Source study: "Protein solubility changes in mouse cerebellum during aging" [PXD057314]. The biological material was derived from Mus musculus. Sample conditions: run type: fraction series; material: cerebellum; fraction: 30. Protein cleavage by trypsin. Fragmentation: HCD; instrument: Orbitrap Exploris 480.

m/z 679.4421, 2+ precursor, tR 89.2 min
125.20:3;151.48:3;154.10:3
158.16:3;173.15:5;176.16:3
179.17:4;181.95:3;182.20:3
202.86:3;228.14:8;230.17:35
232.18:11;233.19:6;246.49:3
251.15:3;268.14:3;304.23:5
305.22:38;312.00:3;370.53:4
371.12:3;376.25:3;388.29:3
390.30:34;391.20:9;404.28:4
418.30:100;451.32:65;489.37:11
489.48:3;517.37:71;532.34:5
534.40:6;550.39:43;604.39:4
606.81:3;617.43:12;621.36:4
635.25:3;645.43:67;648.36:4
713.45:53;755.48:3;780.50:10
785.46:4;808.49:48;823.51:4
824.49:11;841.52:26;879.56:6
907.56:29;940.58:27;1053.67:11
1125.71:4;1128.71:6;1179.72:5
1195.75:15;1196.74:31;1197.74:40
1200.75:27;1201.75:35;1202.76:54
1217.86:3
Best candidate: (tmtpro)-VISGFVK(tmtpro) (likely); or (tmtpro)-LVSGVFK(tmtpro) (long shot)
More than one sequence is compatible with the scan.
Fragment annotation (top candidate): tag ion (305.22); internal SGFV (391.20); b(1) (404.28); y(1) (451.32); a(2) (489.37); b(2) (517.37); y(2) (550.39); a(5) (780.50); b(5) (808.49); y(5)-H2O (823.51); y(5)-NH3 (824.49); y(5) (841.52); a(6) (879.56); b(6) (907.56)